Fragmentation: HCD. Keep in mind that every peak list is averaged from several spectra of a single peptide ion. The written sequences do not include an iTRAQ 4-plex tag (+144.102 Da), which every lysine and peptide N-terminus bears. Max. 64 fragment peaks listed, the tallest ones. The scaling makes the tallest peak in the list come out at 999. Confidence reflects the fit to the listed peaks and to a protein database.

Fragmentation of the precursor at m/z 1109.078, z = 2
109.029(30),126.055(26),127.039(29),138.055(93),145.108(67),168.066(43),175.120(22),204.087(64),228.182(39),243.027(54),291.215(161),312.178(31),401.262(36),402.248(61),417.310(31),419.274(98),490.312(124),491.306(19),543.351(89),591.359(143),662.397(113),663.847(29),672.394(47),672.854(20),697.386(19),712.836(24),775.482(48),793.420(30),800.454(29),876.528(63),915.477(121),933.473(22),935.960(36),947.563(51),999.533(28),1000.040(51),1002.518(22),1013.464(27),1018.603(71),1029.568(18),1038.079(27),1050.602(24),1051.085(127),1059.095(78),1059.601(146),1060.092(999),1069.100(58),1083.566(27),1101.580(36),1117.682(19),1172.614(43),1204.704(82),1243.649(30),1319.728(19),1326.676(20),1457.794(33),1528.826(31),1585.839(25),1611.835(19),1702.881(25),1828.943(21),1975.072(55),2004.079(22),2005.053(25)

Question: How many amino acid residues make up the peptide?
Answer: The peptide has 17 residues.

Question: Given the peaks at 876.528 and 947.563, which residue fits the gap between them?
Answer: The peaks are 71.035 apart, matching alanine (A) with residue mass 71.037.

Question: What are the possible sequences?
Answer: KGS[+79.9663]EQDSVAATLATAQK, 0.99

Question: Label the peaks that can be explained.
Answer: 145.108 is cleaved tag; 291.215 is y1; 401.262 is y2-H2O; 402.248 is y2-NH3; 417.310 is b1; 419.274 is y2; 490.312 is y3; 491.306 is y3 M+1; 543.351 is b3-H3PO4; 591.359 is y4; 662.397 is y5; 672.394 is b4-H3PO4; 672.854 is b11-H3PO4^2+; 712.836 is b11-H2O^2+; 775.482 is y6; 800.454 is b5-H3PO4; 876.528 is y7; 915.477 is b6-H3PO4; 947.563 is y8; 1002.518 is b7-H3PO4; 1013.464 is b6; 1018.603 is y9; 1060.092 is precursor-H3PO4^2+; 1101.580 is b8-H3PO4; 1172.614 is b9-H3PO4; 1204.704 is y11; 1243.649 is b10-H3PO4; 1319.728 is y12; 1457.794 is b12-H3PO4; 1528.826 is b13-H3PO4; 1702.881 is y16-H3PO4

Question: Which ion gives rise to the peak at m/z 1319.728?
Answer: For m/z 1319.728, the assignment is y12: the last 12 residues (DSVAATLATAQK), charge 1+.

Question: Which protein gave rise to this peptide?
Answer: Coiled-coil and C2 domain-containing protein 1B (Cc2d1b, Q8BRN9), residues 453 to 469.